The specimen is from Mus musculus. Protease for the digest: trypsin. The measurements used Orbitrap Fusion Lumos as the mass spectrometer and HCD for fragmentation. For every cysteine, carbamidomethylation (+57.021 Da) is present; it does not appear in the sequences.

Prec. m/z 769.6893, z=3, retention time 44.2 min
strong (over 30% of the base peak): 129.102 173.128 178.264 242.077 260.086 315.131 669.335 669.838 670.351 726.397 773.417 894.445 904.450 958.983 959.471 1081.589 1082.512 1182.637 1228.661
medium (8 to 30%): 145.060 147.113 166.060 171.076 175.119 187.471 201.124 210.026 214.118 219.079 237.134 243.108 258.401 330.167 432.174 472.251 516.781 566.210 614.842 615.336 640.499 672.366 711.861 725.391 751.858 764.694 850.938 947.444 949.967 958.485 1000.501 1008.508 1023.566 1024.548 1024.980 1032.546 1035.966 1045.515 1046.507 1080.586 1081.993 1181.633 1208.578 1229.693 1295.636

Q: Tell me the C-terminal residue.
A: R (arginine).

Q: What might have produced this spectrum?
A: GSDMESTQDQPVKMTSLPAER (prob. 99%)

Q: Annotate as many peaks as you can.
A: 145.060 is b2; 175.119 is y1; 242.077 is b3-H2O; 260.086 is b3; 432.174 is internal STQD; 472.251 is y4; 516.781 is y9++; 614.842 is y11++; 670.351 is y12-NH3++; 672.366 is y6; 773.417 is y7; 850.938 is y15++; 894.445 is y16++; 904.450 is y8; 949.967 is y17-H2O++; 958.983 is y17++; 1032.546 is y9; 1081.993 is y19++; 1228.661 is y11

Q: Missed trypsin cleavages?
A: 1: after K13.

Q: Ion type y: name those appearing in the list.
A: y1, y4, y6, y7, y8, y9, y11, y15, y16, y17 and y19.

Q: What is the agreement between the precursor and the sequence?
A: Against the calculated m/z of 769.6912, the error is -2.5 ppm.